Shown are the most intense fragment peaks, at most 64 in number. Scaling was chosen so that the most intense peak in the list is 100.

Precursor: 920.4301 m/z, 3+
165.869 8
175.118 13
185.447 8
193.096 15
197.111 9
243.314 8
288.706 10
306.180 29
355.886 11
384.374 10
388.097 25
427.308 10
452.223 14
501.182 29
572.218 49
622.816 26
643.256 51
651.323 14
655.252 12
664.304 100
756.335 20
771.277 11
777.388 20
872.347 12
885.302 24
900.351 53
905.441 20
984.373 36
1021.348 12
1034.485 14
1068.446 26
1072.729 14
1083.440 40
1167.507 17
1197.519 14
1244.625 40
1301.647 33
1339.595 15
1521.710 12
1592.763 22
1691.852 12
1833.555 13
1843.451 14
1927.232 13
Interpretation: (+57.02)-YIYDQC(+57.02)PAVAGYGPIEQLPDYNR, possible, 55%; or YIYD(+57.02)QC(+57.02)PAVAGYGPIEQLPDYNR, unlikely, 5%
What each peak is under the best match: y1 = 175.118, y3 = 452.223, y5 = 664.304, y6 = 777.388, y7 = 905.441, y8 = 1034.485, y10 = 1244.625, y10++ = 622.816, y11 = 1301.647, y11++ = 651.323, y13 = 1521.710, y14 = 1592.763, y15 = 1691.852, b6 = 900.351, b8 = 1068.446, b9 = 1167.507, a1 = 193.096, a2 = 306.180

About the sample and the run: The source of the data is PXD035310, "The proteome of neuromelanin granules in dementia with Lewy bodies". Organism of origin: Homo sapiens. Exploratory study of the proteome of neuromelanin granules and the surrounding substantia nigra tissue, isolated by laser microdissection from post-mortem brains of dementia with Lewy bodies cases and healthy controls. Global label-free data-dependent proteomics was validated by targeted parallel reaction monitoring. enzyme=trypsin. Acquired on Orbitrap Fusion Lumos with HCD.